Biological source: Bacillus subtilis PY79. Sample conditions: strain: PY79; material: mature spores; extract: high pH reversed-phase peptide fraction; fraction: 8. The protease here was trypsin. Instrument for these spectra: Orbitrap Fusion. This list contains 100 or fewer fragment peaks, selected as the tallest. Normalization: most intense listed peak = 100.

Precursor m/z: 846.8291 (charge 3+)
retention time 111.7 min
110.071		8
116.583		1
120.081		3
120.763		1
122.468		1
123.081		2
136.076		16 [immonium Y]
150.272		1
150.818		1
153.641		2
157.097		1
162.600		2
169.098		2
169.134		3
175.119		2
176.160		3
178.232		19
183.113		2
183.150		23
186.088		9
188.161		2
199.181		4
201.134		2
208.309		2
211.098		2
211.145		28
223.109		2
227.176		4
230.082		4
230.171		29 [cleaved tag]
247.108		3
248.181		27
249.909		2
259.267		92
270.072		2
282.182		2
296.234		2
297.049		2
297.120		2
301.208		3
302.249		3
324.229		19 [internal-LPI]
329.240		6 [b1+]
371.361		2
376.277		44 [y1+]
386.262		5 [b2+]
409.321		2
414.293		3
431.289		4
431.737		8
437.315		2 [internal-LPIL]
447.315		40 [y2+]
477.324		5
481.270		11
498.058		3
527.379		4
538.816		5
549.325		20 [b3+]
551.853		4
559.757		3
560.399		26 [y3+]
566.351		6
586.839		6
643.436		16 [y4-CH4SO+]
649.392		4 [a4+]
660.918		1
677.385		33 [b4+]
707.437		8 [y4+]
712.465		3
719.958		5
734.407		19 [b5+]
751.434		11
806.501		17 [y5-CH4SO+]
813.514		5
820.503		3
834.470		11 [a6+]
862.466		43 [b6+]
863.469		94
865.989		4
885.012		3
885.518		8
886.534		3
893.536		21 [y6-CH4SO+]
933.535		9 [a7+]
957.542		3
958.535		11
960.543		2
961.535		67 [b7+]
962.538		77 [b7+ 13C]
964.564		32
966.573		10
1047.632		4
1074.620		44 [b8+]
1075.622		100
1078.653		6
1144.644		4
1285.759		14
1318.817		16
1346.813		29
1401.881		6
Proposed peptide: [+229.1629]-VGYQGQVLPILLASYM[+15.9949]LAK[+229.1629] (99%)
Calculated mass: 2537.4697 Da; Intensity explained: 45%; Cleavages seen: 12 of 18; Protein match: PTS system trehalose-specific EIIBC component (treP, P39794); Location: 230-248; Taxon: Bacillus subtilis; Observed mass: 2537.465 Da; Residues the ladder does not order: P9-Y15